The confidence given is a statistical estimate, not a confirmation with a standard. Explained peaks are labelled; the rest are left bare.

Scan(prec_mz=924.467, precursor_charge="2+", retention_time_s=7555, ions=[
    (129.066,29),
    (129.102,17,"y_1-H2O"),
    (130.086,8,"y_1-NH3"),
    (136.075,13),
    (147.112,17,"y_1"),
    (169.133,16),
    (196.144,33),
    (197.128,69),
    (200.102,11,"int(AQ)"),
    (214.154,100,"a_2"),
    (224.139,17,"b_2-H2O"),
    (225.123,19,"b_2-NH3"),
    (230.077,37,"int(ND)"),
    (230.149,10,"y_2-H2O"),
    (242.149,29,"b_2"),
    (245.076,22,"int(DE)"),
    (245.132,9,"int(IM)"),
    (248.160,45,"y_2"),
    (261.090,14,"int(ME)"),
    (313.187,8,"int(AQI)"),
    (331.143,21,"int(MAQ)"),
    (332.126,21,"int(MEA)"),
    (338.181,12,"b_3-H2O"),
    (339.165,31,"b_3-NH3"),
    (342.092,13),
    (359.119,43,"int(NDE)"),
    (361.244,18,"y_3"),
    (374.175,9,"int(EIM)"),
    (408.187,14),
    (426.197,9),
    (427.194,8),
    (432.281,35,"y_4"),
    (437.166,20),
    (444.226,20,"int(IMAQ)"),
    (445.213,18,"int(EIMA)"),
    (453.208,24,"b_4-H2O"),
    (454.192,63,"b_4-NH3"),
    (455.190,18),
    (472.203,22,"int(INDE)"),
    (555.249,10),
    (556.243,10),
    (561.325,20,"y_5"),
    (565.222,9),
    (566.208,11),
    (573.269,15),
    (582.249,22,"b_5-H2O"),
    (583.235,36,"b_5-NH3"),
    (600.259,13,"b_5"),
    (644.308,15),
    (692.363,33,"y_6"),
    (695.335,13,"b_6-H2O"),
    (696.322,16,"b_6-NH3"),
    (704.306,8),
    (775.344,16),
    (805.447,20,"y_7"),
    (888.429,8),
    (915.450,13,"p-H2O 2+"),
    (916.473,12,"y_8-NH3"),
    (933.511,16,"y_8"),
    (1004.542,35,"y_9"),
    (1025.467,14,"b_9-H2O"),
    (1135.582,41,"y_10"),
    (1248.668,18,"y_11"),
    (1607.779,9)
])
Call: QINDEIMAQIMEAITK, probability 0.99
PTMs: none
Backbone bonds with an ion: 12 of 15
Neutral mass: 1846.919 Da
Residues the ladder does not order: Q1-I2, N3-E5

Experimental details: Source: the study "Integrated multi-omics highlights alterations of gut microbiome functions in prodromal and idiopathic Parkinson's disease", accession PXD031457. Recorded for this sample: organism: human gut metagenome; material: feces. Digestion: trypsin. The data come from Q Exactive HF.